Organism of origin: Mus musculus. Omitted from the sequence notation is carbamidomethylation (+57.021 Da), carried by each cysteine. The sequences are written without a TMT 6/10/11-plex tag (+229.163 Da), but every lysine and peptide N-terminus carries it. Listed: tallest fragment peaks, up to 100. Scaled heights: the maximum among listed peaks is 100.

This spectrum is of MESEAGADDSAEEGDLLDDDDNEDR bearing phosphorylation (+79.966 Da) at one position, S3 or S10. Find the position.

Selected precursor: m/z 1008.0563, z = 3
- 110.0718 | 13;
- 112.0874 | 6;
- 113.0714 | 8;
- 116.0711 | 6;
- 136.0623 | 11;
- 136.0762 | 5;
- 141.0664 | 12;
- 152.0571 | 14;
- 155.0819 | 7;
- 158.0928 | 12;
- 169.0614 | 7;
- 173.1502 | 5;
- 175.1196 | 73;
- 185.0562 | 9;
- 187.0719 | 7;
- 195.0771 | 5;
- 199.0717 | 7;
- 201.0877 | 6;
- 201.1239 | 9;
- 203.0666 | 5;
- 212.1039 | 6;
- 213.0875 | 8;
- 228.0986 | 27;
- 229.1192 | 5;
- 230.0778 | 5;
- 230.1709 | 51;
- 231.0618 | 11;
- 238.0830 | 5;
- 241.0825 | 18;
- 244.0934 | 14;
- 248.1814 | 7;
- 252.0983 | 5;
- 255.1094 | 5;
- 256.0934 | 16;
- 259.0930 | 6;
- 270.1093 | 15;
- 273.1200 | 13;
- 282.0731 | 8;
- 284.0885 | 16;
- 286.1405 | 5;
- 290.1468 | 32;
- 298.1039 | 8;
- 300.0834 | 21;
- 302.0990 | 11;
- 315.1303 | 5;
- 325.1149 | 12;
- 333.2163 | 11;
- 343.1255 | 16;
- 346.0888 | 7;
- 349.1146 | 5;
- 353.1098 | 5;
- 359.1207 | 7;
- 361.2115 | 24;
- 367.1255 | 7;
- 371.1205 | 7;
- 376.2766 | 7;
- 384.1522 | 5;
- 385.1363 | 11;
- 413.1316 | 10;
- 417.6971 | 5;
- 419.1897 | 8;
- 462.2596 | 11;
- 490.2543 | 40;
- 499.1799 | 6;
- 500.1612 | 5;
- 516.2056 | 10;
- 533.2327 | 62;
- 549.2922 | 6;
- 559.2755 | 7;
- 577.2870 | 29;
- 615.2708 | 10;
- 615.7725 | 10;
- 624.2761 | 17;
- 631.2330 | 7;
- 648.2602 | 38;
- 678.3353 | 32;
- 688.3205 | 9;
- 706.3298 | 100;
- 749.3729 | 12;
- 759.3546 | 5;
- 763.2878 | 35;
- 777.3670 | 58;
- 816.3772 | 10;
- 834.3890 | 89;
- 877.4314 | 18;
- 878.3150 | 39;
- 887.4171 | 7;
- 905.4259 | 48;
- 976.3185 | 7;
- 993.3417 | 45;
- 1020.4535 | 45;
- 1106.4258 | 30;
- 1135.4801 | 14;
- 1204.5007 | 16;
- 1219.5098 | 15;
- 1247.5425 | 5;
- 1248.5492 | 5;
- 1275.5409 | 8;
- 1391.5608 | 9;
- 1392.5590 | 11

Putting the modification on S10 matches b4+ at 706.3298, b5+ at 777.3670 and b6+ at 834.3890; putting it on S3 does not. The position is S10, as in MESEAGADDS[+79.9663]AEEGDLLDDDDNEDR.

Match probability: 99%
Matched peaks: {"y1+": 175.1196, "y2+": 290.1468, "y3+": 419.1897, "y4+": 533.2327, "y5+": 648.2602, "y6+": 763.2878, "y7+": 878.3150, "y8+": 993.3417, "y9+": 1106.4258, "y10+": 1219.5098, "y12+": 1391.5608, "b1+": 361.2115, "b2+": 490.2543, "b3+": 577.2870, "b4+": 706.3298, "b5+": 777.3670, "b6+": 834.3890, "b7+": 905.4259, "b8+": 1020.4535, "b9+": 1135.4801, "y1-NH3+": 158.0928, "y2-NH3+": 273.1200, "y4-NH3+": 516.2056, "y5-NH3+": 631.2330, "y8-NH3+": 976.3185, "b3-H2O+": 559.2755, "b4-H2O+": 688.3205, "b5-H2O+": 759.3546, "b6-H2O+": 816.3772, "b7-H2O+": 887.4171, "b10-H3PO4+": 1204.5007, "b11-H3PO4+": 1275.5409, "a1+": 333.2163, "a2+": 462.2596, "a3+": 549.2922, "a4+": 678.3353, "a5+": 749.3729, "a7+": 877.4314, "internal-AD": 187.0719, "internal-EA": 201.0877, "internal-DL-CO": 201.1239, "internal-DD-CO": 203.0666, "internal-DL": 229.1192, "internal-DN": 230.0778, "internal-DD": 231.0618, "internal-EE-H2O": 241.0825, "internal-NE": 244.0934, "internal-EE": 259.0930, "internal-GDL": 286.1405, "internal-ADD": 302.0990, "internal-AGAD": 315.1303, "internal-DDD": 346.0888, "internal-DNE": 359.1207, "immonium R-NH3": 112.0874, "tag ion": 230.1709, "y12+ iso1": 1392.5590}